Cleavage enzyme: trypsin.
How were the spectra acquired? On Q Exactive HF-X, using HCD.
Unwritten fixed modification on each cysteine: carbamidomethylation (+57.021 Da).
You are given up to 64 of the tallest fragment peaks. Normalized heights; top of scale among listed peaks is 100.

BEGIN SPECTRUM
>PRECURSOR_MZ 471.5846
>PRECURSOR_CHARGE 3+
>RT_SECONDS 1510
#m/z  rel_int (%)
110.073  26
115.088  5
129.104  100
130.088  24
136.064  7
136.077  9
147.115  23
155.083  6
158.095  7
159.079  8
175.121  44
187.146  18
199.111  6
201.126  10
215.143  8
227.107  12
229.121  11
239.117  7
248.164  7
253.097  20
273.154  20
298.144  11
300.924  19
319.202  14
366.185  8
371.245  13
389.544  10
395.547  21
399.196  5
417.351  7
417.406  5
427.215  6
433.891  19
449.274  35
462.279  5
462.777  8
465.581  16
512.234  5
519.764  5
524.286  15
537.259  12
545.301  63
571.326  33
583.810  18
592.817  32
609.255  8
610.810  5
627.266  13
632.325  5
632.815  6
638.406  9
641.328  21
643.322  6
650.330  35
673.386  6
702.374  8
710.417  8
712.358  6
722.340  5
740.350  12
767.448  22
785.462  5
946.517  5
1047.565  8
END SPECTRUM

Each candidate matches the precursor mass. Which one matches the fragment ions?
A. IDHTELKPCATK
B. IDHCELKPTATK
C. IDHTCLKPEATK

Option: C; peptide: IDHTCLKPEATK. A count of matched b and y ions gives 9 for A, 8 for B and 13 for C.

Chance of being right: 99%
Marked peaks: y1-H2O 129.104, y5 545.301, y11++ 650.330, y10++ 592.817, imm. H 110.073, y1-NH3 130.088, y1 147.115, y11-H2O++ 641.328, y10+++ 395.547, internal DH 253.097, y5++ 273.154, y11+++ 433.891, y10-H2O++ 583.810, parent-H2O+++ 465.581, y9++ 524.286, y3 319.202, b5 627.266, internal PE 227.107, b6 740.350, internal PEA 298.144, b2 229.121, a2 201.126, b3 366.185, y9 1047.565, b5-H2O 609.255, y2 248.164, internal HT 239.117, internal PE-CO 199.111, a6 712.358, y8 946.517, internal PEAT 399.196, b6-H2O 722.340, internal HTCL 512.234